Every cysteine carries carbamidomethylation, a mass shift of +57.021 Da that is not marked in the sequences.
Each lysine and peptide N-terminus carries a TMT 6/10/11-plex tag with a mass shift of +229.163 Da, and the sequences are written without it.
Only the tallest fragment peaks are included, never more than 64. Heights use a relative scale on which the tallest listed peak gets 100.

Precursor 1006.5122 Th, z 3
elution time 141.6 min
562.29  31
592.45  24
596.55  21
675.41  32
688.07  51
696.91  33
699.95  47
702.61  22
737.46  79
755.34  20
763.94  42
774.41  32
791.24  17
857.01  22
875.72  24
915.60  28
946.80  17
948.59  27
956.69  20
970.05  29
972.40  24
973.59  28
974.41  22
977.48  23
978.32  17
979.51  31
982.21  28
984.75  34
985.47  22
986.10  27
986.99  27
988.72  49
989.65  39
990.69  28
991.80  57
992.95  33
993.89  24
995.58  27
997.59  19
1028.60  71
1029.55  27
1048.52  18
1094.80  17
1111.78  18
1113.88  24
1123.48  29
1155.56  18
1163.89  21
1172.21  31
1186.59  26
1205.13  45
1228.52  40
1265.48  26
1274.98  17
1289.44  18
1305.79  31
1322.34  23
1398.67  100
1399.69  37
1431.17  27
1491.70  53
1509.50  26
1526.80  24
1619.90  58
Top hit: SLNLEEIYNSVQPDPESVVLGTDGGR (0.90)
Calculated mass: 3016.5192 Da; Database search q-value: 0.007; Source protein: SEC23-interacting protein (SEC23IP, Q9Y6Y8); Position in protein: 293-318; Protein's organism: Homo sapiens; Precursor neutral mass: 3016.515 Da; Residues whose order the peaks leave open: S1-E6, S10-V11, P13-D14, P15-V18, G21-R26
Assignments: y6+ 562.29 | b8++ 596.55 | y7+ 675.41 | y14++ 699.95 | y15++ 763.94 | y8+ 774.41 | y17++ 857.01 | b6+ 915.60 | y19++ 995.58 | b7+ 1028.60 | b19++ 1172.21 | y12+ 1186.59 | b20++ 1228.52 | b9+ 1305.79 | y14+ 1398.67 | y14+ M+1 1399.69 | b11+ 1491.70 | y15+ 1526.80 | b12+ 1619.90

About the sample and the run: The sample originates from Homo sapiens. Proteins were proteolysed with trypsin. Spectra were recorded on Orbitrap Fusion Lumos using CID fragmentation. Fragments were measured at unit resolution, so match them within 0.5 m/z.